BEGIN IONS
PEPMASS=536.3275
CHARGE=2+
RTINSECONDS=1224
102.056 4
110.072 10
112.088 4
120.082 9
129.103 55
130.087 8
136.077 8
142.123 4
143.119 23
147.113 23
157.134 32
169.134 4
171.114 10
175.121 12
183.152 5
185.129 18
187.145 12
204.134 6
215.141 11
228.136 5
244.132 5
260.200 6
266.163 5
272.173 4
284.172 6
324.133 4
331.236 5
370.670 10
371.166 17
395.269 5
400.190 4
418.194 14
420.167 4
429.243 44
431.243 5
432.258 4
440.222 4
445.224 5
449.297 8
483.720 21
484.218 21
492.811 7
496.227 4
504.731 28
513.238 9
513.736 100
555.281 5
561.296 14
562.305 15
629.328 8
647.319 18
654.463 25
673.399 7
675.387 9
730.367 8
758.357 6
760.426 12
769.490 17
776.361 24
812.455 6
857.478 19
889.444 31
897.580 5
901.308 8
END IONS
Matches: {"SSKDPILALK": "very strong"}
PTMs: none | Theoretical neutral mass: 1070.6336 Da | Share of listed intensity explained: 22% | Bonds covered: 7 of 9 | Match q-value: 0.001 | Neutral mass: 1070.640 Da | Order not fixed by the main ion series: P5-L7
Assignments: y1-18 at 129.10, y1-17 at 130.09, y1 at 147.11, y2 at 260.20, y3 at 331.24, b4-18 at 400.19, b4 at 418.19, y8(2+) at 449.30, y9(2+) at 492.81, y6 at 654.46, y7 at 769.49, b8 at 812.46, y8 at 897.58
Probable co-eluting peptide: ALLESEFHK [z=2] - b2 at 185.13, y2 at 284.17, y3 at 431.24, y5 at 647.32, y6 at 776.36, y7 at 889.44

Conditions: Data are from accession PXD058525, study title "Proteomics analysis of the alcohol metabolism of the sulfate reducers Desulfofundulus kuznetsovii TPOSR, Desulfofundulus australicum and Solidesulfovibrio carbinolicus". Conditions of this sample: material: cells; genotype: wild type; treatment: electron donor: methanol; dose: 20 mM; medium: sulfate basal medium with cobalt and vitamin B12; time: mid-exponential phase. Proteins were proteolysed with trypsin. Acquired on Orbitrap Exploris 480 with HCD.